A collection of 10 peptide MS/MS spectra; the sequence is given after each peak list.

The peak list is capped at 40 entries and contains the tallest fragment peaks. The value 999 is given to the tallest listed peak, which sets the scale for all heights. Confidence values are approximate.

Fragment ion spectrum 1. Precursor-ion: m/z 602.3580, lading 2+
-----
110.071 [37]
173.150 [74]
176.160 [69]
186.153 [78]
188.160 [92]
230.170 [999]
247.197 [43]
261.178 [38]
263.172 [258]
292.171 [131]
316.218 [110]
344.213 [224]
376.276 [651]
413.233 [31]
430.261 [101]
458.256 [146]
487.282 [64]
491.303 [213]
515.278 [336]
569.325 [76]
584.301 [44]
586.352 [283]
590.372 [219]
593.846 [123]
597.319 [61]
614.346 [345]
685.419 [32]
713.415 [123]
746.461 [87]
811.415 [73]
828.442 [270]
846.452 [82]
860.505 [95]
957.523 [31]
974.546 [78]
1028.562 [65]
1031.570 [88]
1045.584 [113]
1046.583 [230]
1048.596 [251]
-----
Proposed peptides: {"[TMT6plex]-NNGVVDK[TMT6plex]": "99%"}
Mass error: -0.9 ppm
Matched intensity: 70%
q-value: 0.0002
Source protein: Bifunctional purine biosynthesis protein ATIC (ATIC, P31939)
Organism: Homo sapiens
Measured neutral mass: 1202.701 Da
Peaks accounted for: 230.170: intact tag; 316.218: a1+; 344.213: b1+; 376.276: y1+; 430.261: a2+; 458.256: b2+; 487.282: a3+; 491.303: y2+; 515.278: b3+; 586.352: a4+; 590.372: y3+; 593.846: p-NH3++; 597.319: b4-NH3+; 614.346: b4+; 685.419: a5+; 713.415: b5+; 746.461: y5+; 811.415: b6-NH3+; 828.442: b6+; 860.505: y6+

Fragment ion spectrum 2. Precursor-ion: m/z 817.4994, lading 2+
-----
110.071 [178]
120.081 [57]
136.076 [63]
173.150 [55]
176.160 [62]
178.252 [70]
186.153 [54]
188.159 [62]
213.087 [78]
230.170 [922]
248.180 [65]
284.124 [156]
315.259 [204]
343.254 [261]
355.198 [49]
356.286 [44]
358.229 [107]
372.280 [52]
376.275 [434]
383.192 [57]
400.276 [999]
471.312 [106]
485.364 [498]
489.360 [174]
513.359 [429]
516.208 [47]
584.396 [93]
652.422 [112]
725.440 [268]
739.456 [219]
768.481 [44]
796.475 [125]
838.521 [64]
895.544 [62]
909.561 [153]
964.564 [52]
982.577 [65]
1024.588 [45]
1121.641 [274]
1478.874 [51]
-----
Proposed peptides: {"[TMT6plex]-LGIPDAVSYIK[TMT6plex]": "99%"}
Mass error: -0.9 ppm
Matched intensity: 84%
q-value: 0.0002
Source protein: E3 UFM1-protein ligase 1 (UFL1, O94874)
Organism: Homo sapiens
Measured neutral mass: 1632.984 Da
Peaks accounted for: 136.076: immonium Y; 213.087: internal PD; 230.170: intact tag; 284.124: internal PDA; 315.259: a1+; 343.254: b1+; 372.280: a2+; 376.275: y1+; 383.192: internal GIPD; 400.276: b2+; 485.364: a3+; 489.360: y2+; 513.359: b3+; 652.422: y3+; 725.440: b5+; 739.456: y4+; 768.481: a6+; 796.475: b6+; 838.521: y5+; 895.544: b7+; 909.561: y6+; 964.564: b8-H2O+; 982.577: b8+; 1024.588: y7+; 1121.641: y8+

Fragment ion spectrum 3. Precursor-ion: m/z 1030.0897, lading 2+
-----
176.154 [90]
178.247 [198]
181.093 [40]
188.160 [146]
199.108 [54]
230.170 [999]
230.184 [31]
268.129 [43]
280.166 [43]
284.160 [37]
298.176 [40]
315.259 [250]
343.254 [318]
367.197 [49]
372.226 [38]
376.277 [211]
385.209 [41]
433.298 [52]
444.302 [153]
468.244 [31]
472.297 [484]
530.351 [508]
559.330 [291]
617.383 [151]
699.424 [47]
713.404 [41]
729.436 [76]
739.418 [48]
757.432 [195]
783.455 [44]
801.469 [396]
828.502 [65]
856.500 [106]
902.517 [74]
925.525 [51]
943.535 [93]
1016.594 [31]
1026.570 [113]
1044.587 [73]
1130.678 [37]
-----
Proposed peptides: {"[TMT6plex]-LESPTVSTLTPSSPGK[TMT6plex]": "99%"}
Mass error: +1.7 ppm
Matched intensity: 85%
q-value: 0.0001
Source protein: Pyrroline-5-carboxylate reductase 2 (PYCR2, Q96C36)
Organism: Homo sapiens
Measured neutral mass: 2058.165 Da
Peaks accounted for: 199.108: internal PT; 230.170: intact tag; 280.166: internal PTV-H2O; 298.176: internal PTV; 315.259: a1+; 343.254: b1+; 376.277: y1+; 385.209: internal SPTV; 433.298: y2+; 444.302: a2+; 472.297: b2+; 530.351: y3+; 559.330: b3+; 617.383: y4+; 729.436: a5+; 739.418: b5-H2O+; 757.432: b5+; 783.455: y6-H2O+; 801.469: y6+; 828.502: a6+; 856.500: b6+; 902.517: y7+; 925.525: b7-H2O+; 943.535: b7+; 1026.570: b8-H2O+; 1044.587: b8+

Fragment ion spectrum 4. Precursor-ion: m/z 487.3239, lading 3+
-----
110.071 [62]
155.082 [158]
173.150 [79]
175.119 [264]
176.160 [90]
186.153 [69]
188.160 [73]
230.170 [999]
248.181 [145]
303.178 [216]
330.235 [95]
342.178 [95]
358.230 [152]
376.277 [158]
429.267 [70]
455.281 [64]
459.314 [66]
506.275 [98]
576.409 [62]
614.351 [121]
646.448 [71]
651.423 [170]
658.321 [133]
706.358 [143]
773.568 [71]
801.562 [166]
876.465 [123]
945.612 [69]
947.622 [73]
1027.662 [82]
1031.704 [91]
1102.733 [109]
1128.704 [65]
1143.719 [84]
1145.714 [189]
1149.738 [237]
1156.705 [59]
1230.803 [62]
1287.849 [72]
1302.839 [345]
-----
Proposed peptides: {"[TMT6plex]-QAGQIK[TMT6plex]K[TMT6plex]": "90%"}
Mass error: +0.5 ppm
Matched intensity: 32%
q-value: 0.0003
Source protein: Caveolae-associated protein 1 (CAVIN1, Q6NZI2)
Organism: Homo sapiens
Measured neutral mass: 1458.950 Da
Peaks accounted for: 230.170: intact tag; 330.235: a1+; 358.230: b1+; 376.277: y1+; 429.267: b2+; 614.351: b4+; 1031.704: y5+; 1102.733: y6+

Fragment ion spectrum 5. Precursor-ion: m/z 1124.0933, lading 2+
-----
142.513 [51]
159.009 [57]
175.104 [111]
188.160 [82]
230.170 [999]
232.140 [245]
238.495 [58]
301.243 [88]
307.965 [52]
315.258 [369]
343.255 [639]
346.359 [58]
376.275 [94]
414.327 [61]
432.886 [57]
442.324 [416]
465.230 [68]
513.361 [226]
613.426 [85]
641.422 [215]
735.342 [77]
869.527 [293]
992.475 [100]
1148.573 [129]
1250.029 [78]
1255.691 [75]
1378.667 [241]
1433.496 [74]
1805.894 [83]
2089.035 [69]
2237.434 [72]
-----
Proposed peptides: {"[TMT6plex]-LVAQLDTEGVGSLGPGYEGR": "90%"}
Mass error: -1.1 ppm
Matched intensity: 80%
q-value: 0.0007
Source protein: Immunoglobulin superfamily member 8 (IGSF8, Q969P0)
Organism: Homo sapiens
Measured neutral mass: 2246.172 Da
Peaks accounted for: 230.170: intact tag; 232.140: y2+; 315.258: a1+; 343.255: b1+; 414.327: a2+; 442.324: b2+; 513.361: b3+; 613.426: a4+; 641.422: b4+; 735.342: y7+; 869.527: b6+; 992.475: y10+; 1148.573: y12+; 1255.691: b10+; 1378.667: y14+; 1805.894: y18+

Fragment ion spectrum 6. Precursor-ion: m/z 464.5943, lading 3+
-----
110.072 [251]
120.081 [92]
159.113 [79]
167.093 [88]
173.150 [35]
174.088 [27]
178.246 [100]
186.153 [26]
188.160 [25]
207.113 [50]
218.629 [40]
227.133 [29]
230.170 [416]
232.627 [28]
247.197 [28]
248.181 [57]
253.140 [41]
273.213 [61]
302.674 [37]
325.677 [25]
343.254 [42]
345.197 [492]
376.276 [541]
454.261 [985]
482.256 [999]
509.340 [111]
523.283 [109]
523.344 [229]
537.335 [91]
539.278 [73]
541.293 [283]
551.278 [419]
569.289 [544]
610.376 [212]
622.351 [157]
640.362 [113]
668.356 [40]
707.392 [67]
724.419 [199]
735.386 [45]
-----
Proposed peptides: {"[TMT6plex]-DHSVNSFK[TMT6plex]": "99%"}
Mass error: +0.0 ppm
Matched intensity: 81%
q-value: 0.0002
Source protein: WASH complex subunit 2C (WASHC2C, Q9Y4E1)
Organism: Homo sapiens
Measured neutral mass: 1390.761 Da
Peaks accounted for: 110.072: immonium H; 120.081: immonium F; 230.170: intact tag; 232.627: b2-H2O++; 325.677: b4-H2O++; 345.197: b1+; 376.276: y1+; 454.261: a2+; 482.256: b2+; 523.344: y2+; 541.293: a3+; 551.278: b3-H2O+; 569.289: b3+; 610.376: y3+; 640.362: a4+; 668.356: b4+; 707.392: y4-NH3+; 724.419: y4+

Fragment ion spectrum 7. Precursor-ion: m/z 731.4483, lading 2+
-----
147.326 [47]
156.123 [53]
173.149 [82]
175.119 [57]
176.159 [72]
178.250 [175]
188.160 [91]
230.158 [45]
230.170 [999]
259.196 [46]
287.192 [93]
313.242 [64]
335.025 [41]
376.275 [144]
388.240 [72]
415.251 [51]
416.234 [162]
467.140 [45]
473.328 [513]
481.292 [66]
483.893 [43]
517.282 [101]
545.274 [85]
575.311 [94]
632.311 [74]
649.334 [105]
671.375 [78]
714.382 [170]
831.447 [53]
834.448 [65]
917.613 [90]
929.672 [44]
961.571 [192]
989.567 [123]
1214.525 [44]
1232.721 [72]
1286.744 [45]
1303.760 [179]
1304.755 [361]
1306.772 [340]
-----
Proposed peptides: {"[TMT6plex]-GEESK[TMT6plex]PK[TMT6plex]": "98%"}
Mass error: +0.9 ppm
Matched intensity: 51%
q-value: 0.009
Source protein: Chromobox protein homolog 1 (CBX1, P83916)
Organism: Homo sapiens
Measured neutral mass: 1460.882 Da
Peaks accounted for: 230.170: intact tag; 259.196: a1+; 287.192: b1+; 376.275: y1+; 388.240: a2+; 416.234: b2+; 473.328: y2+; 517.282: a3+; 545.274: b3+; 632.311: b4+; 917.613: y4+; 961.571: a5+; 989.567: b5+

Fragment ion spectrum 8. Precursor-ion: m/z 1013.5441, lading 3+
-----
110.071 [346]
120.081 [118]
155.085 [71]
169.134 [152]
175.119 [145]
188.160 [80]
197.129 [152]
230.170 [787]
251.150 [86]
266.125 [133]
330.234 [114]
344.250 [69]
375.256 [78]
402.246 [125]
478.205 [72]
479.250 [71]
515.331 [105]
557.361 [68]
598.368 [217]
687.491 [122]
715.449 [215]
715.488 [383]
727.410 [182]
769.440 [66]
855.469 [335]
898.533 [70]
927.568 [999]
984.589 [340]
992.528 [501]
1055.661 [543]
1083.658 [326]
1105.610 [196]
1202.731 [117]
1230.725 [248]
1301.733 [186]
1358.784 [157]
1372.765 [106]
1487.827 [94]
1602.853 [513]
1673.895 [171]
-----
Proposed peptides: {"[TMT6plex]-QK[TMT6plex]PDGVFQEDAPVIHQEM[Oxidation]IGGLR": "99%"}
Mass error: +1.4 ppm
Matched intensity: 90%
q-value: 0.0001
Source protein: Complement C3 (C3, P01024)
Organism: Homo sapiens
Measured neutral mass: 3037.610 Da
Peaks accounted for: 110.071: immonium H; 120.081: immonium F; 169.134: internal PV-CO; 175.119: y1+; 197.129: internal PV; 230.170: intact tag; 251.150: internal IH; 266.125: internal HQ; 330.234: a1+; 402.246: y4+; 515.331: y5+; 598.368: y6-CH4SO+; 687.491: a2+; 715.488: b2+; 727.410: y7-CH4SO+; 855.469: y8-CH4SO+; 927.568: b4+; 984.589: b5+; 992.528: y9-CH4SO+; 1055.661: a6+; 1083.658: b6+; 1105.610: y10-CH4SO+; 1202.731: a7+; 1230.725: b7+; 1301.733: y12-CH4SO+; 1358.784: b8+; 1372.765: y13-CH4SO+; 1487.827: b9+; 1602.853: b10+; 1673.895: b11+

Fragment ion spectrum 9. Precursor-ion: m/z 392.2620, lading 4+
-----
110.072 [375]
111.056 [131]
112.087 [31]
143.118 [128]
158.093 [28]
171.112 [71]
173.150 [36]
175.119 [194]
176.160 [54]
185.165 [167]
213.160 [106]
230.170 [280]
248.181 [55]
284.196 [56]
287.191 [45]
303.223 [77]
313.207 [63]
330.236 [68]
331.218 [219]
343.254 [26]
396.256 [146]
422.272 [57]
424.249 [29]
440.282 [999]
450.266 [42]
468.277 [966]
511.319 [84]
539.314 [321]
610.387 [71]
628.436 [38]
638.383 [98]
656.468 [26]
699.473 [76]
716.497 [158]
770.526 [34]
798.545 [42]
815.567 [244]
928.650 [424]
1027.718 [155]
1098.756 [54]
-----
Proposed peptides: {"[TMT6plex]-THAVLVALK[TMT6plex]R": "99%"}
Mass error: +0.4 ppm
Matched intensity: 88%
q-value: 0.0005
Source protein: Proteasome subunit alpha type-1 (PSMA1, P25786)
Organism: Homo sapiens
Measured neutral mass: 1565.019 Da
Peaks accounted for: 110.072: immonium H; 112.087: immonium R-NH3; 143.118: internal AV-CO; 158.093: y1-NH3+; 171.112: internal AV; 175.119: y1+; 185.165: internal VL-CO; 213.160: internal VL; 230.170: intact tag; 284.196: internal AVL; 303.223: a1+; 331.218: b1+; 440.282: a2+; 450.266: b2-H2O+; 468.277: b2+; 511.319: a3+; 539.314: b3+; 610.387: a4+; 628.436: y3-NH3+; 638.383: b4+; 699.473: y4-NH3+; 716.497: y4+; 798.545: y5-NH3+; 815.567: y5+; 928.650: y6+; 1027.718: y7+; 1098.756: y8+

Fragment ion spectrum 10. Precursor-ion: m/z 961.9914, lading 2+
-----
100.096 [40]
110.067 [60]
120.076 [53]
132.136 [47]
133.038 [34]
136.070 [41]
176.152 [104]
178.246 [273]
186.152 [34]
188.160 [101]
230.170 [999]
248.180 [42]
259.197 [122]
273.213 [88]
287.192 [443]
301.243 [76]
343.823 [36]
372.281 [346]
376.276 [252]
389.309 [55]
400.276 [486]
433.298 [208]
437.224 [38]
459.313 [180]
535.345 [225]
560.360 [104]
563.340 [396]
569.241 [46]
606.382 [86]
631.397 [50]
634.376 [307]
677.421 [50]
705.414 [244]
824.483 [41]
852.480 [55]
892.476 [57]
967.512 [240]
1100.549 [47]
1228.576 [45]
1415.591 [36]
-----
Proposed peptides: {"[TMT6plex]-GLYAAFDC[Carbamidomethyl]TATM[Oxidation]K[TMT6plex]": "99%"}
Mass error: -0.1 ppm
Matched intensity: 76%
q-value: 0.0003
Source protein: Pyruvate carboxylase, mitochondrial (PC, P11498)
Organism: Homo sapiens
Measured neutral mass: 1921.968 Da
Peaks accounted for: 230.170: intact tag; 259.197: a1+; 287.192: b1+; 372.281: a2+; 376.276: y1+; 400.276: b2+; 459.313: y2-CH4SO+; 535.345: a3+; 560.360: y3-CH4SO+; 563.340: b3+; 606.382: a4+; 631.397: y4-CH4SO+; 634.376: b4+; 677.421: a5+; 705.414: b5+; 824.483: a6+; 852.480: b6+; 892.476: y6-CH4SO+; 967.512: b7+

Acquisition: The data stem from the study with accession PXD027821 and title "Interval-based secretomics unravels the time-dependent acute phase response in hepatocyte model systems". Sample species: Homo sapiens. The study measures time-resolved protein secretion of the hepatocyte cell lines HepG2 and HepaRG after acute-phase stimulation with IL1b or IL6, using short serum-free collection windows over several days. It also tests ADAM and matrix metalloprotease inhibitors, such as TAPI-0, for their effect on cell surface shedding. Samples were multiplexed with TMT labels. Digest: trypsin. Instrument | Q Exactive.